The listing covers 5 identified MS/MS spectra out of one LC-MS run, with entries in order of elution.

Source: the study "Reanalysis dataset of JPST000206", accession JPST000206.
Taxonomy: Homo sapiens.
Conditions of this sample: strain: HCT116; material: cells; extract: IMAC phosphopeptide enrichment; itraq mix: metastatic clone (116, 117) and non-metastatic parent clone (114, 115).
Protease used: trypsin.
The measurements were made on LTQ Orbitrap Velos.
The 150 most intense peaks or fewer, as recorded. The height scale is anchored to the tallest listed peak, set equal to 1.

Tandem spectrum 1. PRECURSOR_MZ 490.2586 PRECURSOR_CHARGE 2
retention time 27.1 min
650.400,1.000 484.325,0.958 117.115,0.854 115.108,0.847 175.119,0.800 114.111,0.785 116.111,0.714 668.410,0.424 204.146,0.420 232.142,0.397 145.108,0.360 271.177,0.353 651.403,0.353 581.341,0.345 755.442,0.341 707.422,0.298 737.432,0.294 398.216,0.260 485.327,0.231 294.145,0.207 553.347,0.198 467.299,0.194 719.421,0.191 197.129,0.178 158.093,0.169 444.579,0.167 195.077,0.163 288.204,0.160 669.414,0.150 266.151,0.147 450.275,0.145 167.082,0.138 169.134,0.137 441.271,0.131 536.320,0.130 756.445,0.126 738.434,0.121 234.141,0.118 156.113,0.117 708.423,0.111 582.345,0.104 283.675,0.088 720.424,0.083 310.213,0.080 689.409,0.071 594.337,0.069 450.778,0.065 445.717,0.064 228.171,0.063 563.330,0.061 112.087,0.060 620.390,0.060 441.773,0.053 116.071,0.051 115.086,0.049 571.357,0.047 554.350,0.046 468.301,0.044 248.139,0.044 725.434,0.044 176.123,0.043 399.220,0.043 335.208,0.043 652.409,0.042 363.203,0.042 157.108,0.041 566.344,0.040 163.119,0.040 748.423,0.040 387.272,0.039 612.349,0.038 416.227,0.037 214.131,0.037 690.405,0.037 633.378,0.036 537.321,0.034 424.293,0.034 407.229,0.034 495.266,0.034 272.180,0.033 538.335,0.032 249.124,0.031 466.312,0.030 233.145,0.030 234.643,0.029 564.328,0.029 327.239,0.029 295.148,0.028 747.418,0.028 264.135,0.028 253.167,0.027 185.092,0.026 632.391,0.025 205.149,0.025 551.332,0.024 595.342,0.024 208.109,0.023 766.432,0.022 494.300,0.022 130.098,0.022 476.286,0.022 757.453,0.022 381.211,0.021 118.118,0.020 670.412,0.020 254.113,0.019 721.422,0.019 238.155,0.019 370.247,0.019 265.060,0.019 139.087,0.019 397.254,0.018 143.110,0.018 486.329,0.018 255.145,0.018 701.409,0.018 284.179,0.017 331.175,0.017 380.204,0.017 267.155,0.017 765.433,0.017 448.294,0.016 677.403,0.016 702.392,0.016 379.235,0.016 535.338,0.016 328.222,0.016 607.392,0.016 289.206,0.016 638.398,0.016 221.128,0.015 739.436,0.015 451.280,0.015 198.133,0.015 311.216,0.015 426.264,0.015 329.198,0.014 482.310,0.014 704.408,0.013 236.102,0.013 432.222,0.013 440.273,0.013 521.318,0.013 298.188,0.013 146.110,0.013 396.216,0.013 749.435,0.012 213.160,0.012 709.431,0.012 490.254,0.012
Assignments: 175.119 y1 +R, 288.204 y2 +L, 387.272 y3 +V, 484.325 y4 +P, 232.142 b1 +[+144.1021]-S, 329.198 b2 +P, 157.108 y1-H2O, 158.093 y1-NH3, 271.177 y2-NH3, 370.247 y3-NH3, 466.312 y4-H2O, 467.299 y4-NH3, 553.347 y5-H3PO4, 650.400 y6-H3PO4, 398.216 b3-H3PO4, 495.266 b4-H3PO4, 594.337 b5-H3PO4, 707.422 b6-H3PO4, 204.146 a1, 441.271 precursor-H3PO4^2, 490.254 precursor^2, 169.134 internal PV-CO, 197.129 internal PV, 213.160 internal VL, 265.060 internal PS[+79.9663], 310.213 internal PVL, 112.087 immonium R-NH3, 145.108 cleaved tag, 114.111 reporter, 115.108 reporter, 116.111 reporter, 117.115 reporter, 118.118 reporter M+1, 146.110 cleaved tag M+1, 176.123 y1 M+1, 198.133 internal PV M+1, 205.149 a1 M+1, 233.145 b1 M+1, 272.180 y2-NH3 M+1, 289.206 y2 M+1, 311.216 internal PVL M+1, 399.220 b3-H3PO4 M+1, 441.773 precursor-H3PO4^2 M+1, 468.301 y4-NH3 M+1, 485.327 y4 M+1, 486.329 y4 M+2, 554.350 y5-H3PO4 M+1, 595.342 b5-H3PO4 M+1, 651.403 y6-H3PO4 M+1, 652.409 y6-H3PO4 M+2, 708.423 b6-H3PO4 M+1, 709.431 b6-H3PO4 M+2
Top hit: [+144.1021]-SPS[+79.9663]PVLR, 85%; [+144.1021]-S[+79.9663]PSPVLR, 15%
Backbone bonds with an ion: 6 of 6

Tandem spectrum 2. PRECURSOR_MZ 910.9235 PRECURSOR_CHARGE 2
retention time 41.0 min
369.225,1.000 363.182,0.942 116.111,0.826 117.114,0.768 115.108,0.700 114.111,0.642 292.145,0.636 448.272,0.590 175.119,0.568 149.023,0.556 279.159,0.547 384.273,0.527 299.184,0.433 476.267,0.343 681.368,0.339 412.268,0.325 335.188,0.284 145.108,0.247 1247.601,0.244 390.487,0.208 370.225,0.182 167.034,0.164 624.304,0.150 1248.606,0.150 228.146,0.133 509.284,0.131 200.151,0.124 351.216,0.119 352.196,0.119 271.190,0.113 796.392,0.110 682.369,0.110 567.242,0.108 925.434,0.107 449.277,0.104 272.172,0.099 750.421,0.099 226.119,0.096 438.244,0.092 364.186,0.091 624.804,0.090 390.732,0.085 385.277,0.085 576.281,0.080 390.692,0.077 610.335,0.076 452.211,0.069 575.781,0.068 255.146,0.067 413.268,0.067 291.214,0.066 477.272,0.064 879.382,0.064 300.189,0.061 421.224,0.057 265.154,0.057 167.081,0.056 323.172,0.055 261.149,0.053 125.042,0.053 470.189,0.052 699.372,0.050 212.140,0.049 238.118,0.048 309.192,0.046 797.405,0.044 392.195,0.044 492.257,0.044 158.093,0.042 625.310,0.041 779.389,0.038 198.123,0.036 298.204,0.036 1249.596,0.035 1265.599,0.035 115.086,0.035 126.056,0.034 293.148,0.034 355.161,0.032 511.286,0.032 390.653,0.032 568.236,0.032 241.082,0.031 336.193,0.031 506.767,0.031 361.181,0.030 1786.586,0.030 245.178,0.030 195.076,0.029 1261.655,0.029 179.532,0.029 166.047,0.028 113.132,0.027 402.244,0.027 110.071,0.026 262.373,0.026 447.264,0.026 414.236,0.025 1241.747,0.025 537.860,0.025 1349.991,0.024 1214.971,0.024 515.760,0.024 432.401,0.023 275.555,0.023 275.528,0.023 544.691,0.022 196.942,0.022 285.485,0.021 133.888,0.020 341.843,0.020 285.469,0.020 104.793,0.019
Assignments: 175.119 y1 +R, 272.172 y2 +P, 369.225 y3 +P, 292.145 b1 +[+144.1021]-M[+15.9949], 363.182 b2 +A, 476.267 b3 +L, 158.093 y1-NH3, 255.146 y2-NH3, 351.216 y3-H2O, 352.196 y3-NH3, 438.244 y4-H3PO4, 509.284 y5-H3PO4, 610.335 y6-H3PO4, 681.368 y7-H3PO4, 796.392 y8-H3PO4, 925.434 y9-H3PO4, 575.781 y11-H3PO4^2, 1247.601 y12-H3PO4, 624.304 y12-H3PO4^2, 299.184 b2-CH4SO, 412.268 b3-CH4SO, 335.188 a2, 448.272 a3, 198.123 internal PQ-CO, 226.119 internal PQ, 323.172 internal PPQ, 355.161 internal PQE, 452.211 internal PPQE, 470.189 internal PQED, 567.242 internal PPQED, 145.108 cleaved tag, 114.111 reporter, 115.108 reporter, 116.111 reporter, 117.114 reporter, 293.148 b1 M+1, 300.189 b2-CH4SO M+1, 336.193 a2 M+1, 364.186 b2 M+1, 370.225 y3 M+1, 413.268 b3-CH4SO M+1, 449.277 a3 M+1, 477.272 b3 M+1, 568.236 internal PPQED M+1, 576.281 y11-H3PO4^2 M+1, 624.804 y12-H3PO4^2 M+1, 625.310 y12-H3PO4^2 M+2, 682.369 y7-H3PO4 M+1, 797.405 y8-H3PO4 M+1, 1248.606 y12-H3PO4 M+1, 1249.596 y12-H3PO4 M+2
Top hit: [+144.1021]-M[+15.9949]ALPPQEDATAS[+79.9663]PPR, 95%
Backbone bonds with an ion: 6 of 14

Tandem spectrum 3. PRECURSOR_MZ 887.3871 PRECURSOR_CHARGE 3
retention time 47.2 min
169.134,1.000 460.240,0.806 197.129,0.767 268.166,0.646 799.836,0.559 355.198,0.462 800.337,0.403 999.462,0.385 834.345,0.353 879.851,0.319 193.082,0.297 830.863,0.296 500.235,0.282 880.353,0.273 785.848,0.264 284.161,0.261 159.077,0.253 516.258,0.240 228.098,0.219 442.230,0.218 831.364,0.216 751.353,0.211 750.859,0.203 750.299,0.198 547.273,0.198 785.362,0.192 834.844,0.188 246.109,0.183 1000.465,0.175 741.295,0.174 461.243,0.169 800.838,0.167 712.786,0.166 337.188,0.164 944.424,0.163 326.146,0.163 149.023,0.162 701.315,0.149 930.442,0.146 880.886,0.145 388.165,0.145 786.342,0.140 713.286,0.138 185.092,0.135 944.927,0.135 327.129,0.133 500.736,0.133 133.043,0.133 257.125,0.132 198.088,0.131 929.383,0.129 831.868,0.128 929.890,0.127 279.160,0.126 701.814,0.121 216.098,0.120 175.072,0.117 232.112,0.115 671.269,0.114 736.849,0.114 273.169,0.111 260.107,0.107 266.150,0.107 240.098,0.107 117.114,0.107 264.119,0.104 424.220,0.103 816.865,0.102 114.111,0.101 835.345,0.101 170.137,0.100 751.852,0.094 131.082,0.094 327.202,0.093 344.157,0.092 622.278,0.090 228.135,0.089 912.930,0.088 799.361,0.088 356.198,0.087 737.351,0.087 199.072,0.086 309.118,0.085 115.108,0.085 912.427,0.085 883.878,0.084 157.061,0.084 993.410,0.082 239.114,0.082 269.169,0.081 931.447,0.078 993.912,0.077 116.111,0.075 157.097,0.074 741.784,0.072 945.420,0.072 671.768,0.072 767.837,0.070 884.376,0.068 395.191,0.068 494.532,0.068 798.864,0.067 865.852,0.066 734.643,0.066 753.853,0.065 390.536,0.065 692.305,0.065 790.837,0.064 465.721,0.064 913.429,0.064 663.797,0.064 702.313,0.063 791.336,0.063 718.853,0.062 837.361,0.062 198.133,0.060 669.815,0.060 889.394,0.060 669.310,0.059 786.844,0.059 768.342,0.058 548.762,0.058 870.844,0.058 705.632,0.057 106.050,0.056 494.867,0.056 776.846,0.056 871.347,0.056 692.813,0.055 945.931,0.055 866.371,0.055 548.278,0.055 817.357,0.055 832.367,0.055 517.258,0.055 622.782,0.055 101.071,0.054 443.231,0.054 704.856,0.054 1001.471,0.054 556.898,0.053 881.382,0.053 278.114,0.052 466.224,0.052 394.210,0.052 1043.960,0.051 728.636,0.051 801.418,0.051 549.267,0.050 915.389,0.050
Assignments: 106.050 y1 +S, 193.082 y2 +S, 264.119 y3 +A, 460.240 y5 +PV, 547.273 y6 +S, 273.169 b1 +[+144.1021]-Q, 516.258 b4 +GAD, 930.442 b7 +REE, 465.721 b7^2, 671.269 b10^2 +S[+79.9663]PM[+15.9949], 750.299 b12^2 +TG, 799.836 b13^2 +V, 879.851 b14^2 +C[+57.0215], 929.383 b15^2 +V, 993.410 b16^2 +Q, 175.072 y2-H2O, 246.109 y3-H2O, 442.230 y5-H2O, 912.427 b7-H2O, 999.462 b8-H3PO4, 500.235 b8-H3PO4^2, 548.762 b9-H3PO4^2, 622.278 b10-H3PO4^2, 712.786 b11-H2O^2, 701.315 b12-H3PO4^2, 741.295 b12-H2O^2, 741.784 b12-NH3^2, 790.837 b13-H2O^2, 830.863 b14-H3PO4^2, 870.844 b14-H2O^2, 944.424 b16-H3PO4^2, 131.082 internal TG-CO, 157.097 internal GV, 159.077 internal TG, 169.134 internal PV-CO, 185.092 internal SP, 197.129 internal PV, 198.088 internal QS-H2O, 216.098 internal QS, 228.135 internal VQ, 232.112 internal VC[+57.0215]-CO, 257.125 internal QQ, 260.107 internal VC[+57.0215], 266.150 internal SPV-H2O, 268.166 internal PVA, 284.161 internal SPV, 326.146 internal QQS-H2O, 344.157 internal QQS, 355.198 internal SPVA, 356.198 internal VQQ, 388.165 internal C[+57.0215]VQ, 443.231 internal VQQS, 101.071 immonium Q, 133.043 immonium C(cam), 114.111 reporter, 115.108 reporter, 116.111 reporter, 117.114 reporter, 170.137 internal PV-CO M+1, 198.133 internal PV M+1, 269.169 internal PVA M+1, 461.243 y5 M+1, 466.224 b7^2 M+1, 500.736 b8-H3PO4^2 M+1, 517.258 b4 M+1, 548.278 y6 M+1, 549.267 b9-H3PO4^2 M+1, 622.782 b10-H3PO4^2 M+1, 671.768 b10^2 M+1, 701.814 b12-H3PO4^2 M+1, 702.313 b12-H3PO4^2 M+2, 713.286 b11-H2O^2 M+1, 791.336 b13-H2O^2 M+1, 800.337 b13^2 M+1, 800.838 b13^2 M+2, 831.364 b14-H3PO4^2 M+1, 831.868 b14-H3PO4^2 M+2, 832.367 b14-H3PO4^2 M+3, 871.347 b14-H2O^2 M+1, 880.353 b14^2 M+1, 913.429 b7-H2O M+1, 929.890 b15^2 M+1, 931.447 b7 M+1, 944.927 b16-H3PO4^2 M+1, 945.420 b16-H3PO4^2 M+2, 945.931 b16-H3PO4^2 M+3, 993.912 b16^2 M+1, 1000.465 b8-H3PO4 M+1, 1001.471 b8-H3PO4 M+2
Top hit: [+144.1021]-QGADREES[+79.9663]PM[+15.9949]TGVC[+57.0215]VQQSPVASS, 99%
Backbone bonds with an ion: 14 of 22

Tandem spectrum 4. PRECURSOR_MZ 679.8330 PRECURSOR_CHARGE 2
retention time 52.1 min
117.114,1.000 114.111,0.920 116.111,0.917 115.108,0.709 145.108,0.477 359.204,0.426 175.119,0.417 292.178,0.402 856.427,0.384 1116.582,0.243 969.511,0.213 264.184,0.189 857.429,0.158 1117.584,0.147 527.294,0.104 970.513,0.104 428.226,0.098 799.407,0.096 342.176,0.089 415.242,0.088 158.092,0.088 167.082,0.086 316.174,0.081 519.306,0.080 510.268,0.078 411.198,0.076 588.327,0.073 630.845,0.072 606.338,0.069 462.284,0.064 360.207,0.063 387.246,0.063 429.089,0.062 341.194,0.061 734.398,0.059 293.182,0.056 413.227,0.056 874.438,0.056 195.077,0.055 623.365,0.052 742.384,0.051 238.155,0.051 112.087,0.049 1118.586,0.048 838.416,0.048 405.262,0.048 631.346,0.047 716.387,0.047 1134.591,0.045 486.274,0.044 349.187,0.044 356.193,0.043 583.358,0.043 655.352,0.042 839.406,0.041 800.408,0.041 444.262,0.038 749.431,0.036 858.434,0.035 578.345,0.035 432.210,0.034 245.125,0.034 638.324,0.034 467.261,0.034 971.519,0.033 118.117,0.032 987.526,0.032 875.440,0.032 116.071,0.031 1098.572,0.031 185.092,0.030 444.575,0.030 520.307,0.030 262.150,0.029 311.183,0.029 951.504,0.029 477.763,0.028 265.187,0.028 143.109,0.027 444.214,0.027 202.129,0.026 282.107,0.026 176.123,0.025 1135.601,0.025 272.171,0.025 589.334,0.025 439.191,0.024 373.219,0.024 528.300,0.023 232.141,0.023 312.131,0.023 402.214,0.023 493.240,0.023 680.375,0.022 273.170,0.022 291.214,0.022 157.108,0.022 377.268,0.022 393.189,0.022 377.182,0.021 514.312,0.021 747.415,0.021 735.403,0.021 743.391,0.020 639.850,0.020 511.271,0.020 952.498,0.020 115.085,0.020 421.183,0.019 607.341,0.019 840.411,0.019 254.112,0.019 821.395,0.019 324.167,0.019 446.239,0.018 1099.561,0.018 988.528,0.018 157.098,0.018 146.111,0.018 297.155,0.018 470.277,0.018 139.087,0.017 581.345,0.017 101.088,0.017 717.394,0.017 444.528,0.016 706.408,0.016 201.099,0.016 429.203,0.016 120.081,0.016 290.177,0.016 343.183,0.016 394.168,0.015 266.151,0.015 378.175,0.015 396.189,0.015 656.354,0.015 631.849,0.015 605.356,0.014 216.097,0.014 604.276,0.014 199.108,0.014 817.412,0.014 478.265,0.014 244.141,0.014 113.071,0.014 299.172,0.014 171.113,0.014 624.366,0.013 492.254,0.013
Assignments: 175.119 y1 +R, 262.150 y2 +S, 359.204 y3 +P, 292.178 b1 +[+144.1021]-F, 405.262 b2 +L, 462.284 b3 +G, 519.306 b4 +G, 606.338 b5 +S, 734.398 b6 +Q, 157.108 y1-H2O, 158.092 y1-NH3, 244.141 y2-H2O, 245.125 y2-NH3, 341.194 y3-H2O, 342.176 y3-NH3, 428.226 y4-H3PO4, 527.294 y5-H3PO4, 655.352 y6-H3PO4, 742.384 y7-H3PO4, 799.407 y8-H3PO4, 856.427 y9-H3PO4, 969.511 y10-H3PO4, 588.327 b5-H2O, 716.387 b6-H2O, 264.184 a1, 377.268 a2, 578.345 a5, 706.408 a6, 630.845 precursor-H3PO4^2, 157.098 internal PS-CO, 167.082 internal PS-H2O, 171.113 internal LG, 185.092 internal PS, 216.097 internal SQ, 112.087 immonium R-NH3, 120.081 immonium F, 145.108 cleaved tag, 114.111 reporter, 115.108 reporter, 116.111 reporter, 117.114 reporter, 118.117 reporter M+1, 146.111 cleaved tag M+1, 176.123 y1 M+1, 265.187 a1 M+1, 293.182 b1 M+1, 343.183 y3-NH3 M+1, 360.207 y3 M+1, 520.307 b4 M+1, 528.300 y5-H3PO4 M+1, 589.334 b5-H2O M+1, 607.341 b5 M+1, 631.346 precursor-H3PO4^2 M+1, 631.849 precursor-H3PO4^2 M+2, 656.354 y6-H3PO4 M+1, 717.394 b6-H2O M+1, 735.403 b6 M+1, 743.391 y7-H3PO4 M+1, 800.408 y8-H3PO4 M+1, 857.429 y9-H3PO4 M+1, 858.434 y9-H3PO4 M+2, 970.513 y10-H3PO4 M+1, 971.519 y10-H3PO4 M+2
Top hit: [+144.1021]-FLGGSQVS[+79.9663]PSR, 99%
Backbone bonds with an ion: 9 of 10

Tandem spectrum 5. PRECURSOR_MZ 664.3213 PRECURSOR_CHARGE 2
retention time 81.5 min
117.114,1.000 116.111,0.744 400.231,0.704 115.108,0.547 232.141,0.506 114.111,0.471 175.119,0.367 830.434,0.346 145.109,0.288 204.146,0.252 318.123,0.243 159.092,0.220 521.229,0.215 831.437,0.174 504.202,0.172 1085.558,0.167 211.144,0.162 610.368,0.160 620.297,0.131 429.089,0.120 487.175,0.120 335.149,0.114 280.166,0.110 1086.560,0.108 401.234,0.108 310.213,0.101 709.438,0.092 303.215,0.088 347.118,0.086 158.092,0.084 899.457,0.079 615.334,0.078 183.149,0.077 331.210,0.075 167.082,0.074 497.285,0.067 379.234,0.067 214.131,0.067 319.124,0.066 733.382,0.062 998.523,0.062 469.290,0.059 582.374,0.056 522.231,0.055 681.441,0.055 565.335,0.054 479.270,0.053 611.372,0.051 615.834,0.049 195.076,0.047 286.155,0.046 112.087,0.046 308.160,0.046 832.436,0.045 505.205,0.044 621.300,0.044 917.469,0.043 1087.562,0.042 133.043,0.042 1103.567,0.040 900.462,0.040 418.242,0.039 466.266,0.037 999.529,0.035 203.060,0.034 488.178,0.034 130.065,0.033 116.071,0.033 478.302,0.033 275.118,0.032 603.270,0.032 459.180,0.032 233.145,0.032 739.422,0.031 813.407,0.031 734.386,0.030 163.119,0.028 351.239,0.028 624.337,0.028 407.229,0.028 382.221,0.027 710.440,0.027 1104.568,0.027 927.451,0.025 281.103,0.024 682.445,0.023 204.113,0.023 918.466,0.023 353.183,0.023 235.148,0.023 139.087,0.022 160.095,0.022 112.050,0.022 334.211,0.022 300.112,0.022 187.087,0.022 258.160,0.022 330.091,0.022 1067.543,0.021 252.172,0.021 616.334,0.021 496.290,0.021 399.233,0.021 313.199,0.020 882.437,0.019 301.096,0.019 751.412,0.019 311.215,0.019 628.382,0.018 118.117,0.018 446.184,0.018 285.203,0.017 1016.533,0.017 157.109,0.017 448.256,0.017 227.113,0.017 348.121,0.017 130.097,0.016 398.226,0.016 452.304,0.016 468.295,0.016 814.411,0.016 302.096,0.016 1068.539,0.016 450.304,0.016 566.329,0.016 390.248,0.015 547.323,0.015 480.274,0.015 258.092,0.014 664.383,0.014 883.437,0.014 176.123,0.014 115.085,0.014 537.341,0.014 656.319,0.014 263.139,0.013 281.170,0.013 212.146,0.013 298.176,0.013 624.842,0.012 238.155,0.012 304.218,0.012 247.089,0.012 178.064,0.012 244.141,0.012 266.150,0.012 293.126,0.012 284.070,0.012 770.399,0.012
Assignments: 175.119 y1 +R, 335.149 y2 +C[+57.0215], 521.229 y3 +W, 620.297 y4 +V, 733.382 y5 +L, 830.434 y6 +P, 232.141 b1 +[+144.1021]-S, 331.210 b2 +V, 157.109 y1-H2O, 158.092 y1-NH3, 318.123 y2-NH3, 504.202 y3-NH3, 603.270 y4-NH3, 813.407 y6-NH3, 899.457 y7-H3PO4, 998.523 y8-H3PO4, 313.199 b2-H2O, 400.231 b3-H3PO4, 497.285 b4-H3PO4, 610.368 b5-H3PO4, 709.438 b6-H3PO4, 204.146 a1, 303.215 a2, 615.334 precursor-H3PO4^2, 183.149 internal PL-CO, 211.144 internal PL, 258.160 internal VW-CO, 286.155 internal VW, 310.213 internal PLV, 319.124 internal WC[+57.0215]-CO, 347.118 internal WC[+57.0215], 399.233 internal LVW, 446.184 internal VWC[+57.0215], 496.290 internal PLVW, 656.319 internal PLVWC[+57.0215], 112.087 immonium R-NH3, 133.043 immonium C(cam), 159.092 immonium W, 145.109 cleaved tag, 114.111 reporter, 115.108 reporter, 116.111 reporter, 117.114 reporter, 118.117 reporter M+1, 160.095 immonium W M+1, 176.123 y1 M+1, 212.146 internal PL M+1, 233.145 b1 M+1, 304.218 a2 M+1, 311.215 internal PLV M+1, 348.121 internal WC[+57.0215] M+1, 401.234 b3-H3PO4 M+1, 505.205 y3-NH3 M+1, 522.231 y3 M+1, 611.372 b5-H3PO4 M+1, 615.834 precursor-H3PO4^2 M+1, 616.334 precursor-H3PO4^2 M+2, 621.300 y4 M+1, 710.440 b6-H3PO4 M+1, 734.386 y5 M+1, 814.411 y6-NH3 M+1, 831.437 y6 M+1, 832.436 y6 M+2, 900.462 y7-H3PO4 M+1, 999.529 y8-H3PO4 M+1
Top hit: [+144.1021]-SVS[+79.9663]PLVWC[+57.0215]R, 99%
Backbone bonds with an ion: 8 of 8